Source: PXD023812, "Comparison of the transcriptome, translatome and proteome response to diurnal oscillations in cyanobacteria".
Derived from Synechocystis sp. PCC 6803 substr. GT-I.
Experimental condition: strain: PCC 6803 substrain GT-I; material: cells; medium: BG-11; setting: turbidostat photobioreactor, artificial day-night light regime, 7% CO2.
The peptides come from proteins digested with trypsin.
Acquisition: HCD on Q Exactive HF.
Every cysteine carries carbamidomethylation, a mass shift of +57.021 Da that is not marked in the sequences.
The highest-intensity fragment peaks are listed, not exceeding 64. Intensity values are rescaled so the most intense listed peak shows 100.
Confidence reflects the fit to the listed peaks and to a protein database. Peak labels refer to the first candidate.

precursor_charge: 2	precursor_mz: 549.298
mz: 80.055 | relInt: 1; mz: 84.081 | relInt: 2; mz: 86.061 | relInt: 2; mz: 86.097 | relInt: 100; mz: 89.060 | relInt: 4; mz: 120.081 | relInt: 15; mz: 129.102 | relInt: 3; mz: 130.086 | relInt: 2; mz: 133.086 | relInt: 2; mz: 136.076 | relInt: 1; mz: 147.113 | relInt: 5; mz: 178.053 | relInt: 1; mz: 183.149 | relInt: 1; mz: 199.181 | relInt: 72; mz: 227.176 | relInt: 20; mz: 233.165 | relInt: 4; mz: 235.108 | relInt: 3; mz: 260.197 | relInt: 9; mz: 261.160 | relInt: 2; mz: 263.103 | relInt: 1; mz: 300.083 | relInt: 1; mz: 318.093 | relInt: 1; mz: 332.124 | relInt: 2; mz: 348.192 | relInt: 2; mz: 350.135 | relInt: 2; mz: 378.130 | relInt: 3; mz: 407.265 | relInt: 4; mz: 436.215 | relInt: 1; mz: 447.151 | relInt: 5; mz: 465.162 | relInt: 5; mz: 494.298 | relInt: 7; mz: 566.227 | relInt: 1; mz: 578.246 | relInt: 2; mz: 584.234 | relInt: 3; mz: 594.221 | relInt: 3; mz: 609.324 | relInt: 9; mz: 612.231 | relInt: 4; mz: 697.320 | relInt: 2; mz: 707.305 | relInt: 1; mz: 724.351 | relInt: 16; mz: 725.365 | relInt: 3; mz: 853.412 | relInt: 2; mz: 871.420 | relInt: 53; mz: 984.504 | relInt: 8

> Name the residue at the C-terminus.
Lysine, written K.

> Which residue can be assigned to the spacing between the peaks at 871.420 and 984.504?
Difference 113.084, in line with leucine or isoleucine (L/I) (residue mass 113.084).

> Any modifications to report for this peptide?
No.

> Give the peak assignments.
147.113,y1
260.197,y2
407.265,y3
494.298,y4
609.324,y5
724.351,y6
871.420,y7
436.215,y7(2+)
984.504,y8
227.176,b2
129.102,y1-18
130.086,y1-17
853.412,y7-18
199.181,a2
233.165,internal-LF-28
235.108,internal-SF
261.160,internal-LF
263.103,internal-FD
300.083,internal-DDS-18
318.093,internal-DDS
332.124,internal-DSF-18
348.192,internal-SFL
350.135,internal-DSF
378.130,internal-FDD
465.162,internal-FDDS
84.081,immonium K-17
86.097,immonium L/I
120.081,immonium F

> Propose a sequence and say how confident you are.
{"LLFDDSFLK": "99%"}

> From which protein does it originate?
site-specific DNA-methyltransferase (adenine-specific) (slr6050, Q6YRV4), residues 650 to 658.

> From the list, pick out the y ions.
y1, y2, y3, y4, y5, y6, y7 and y8.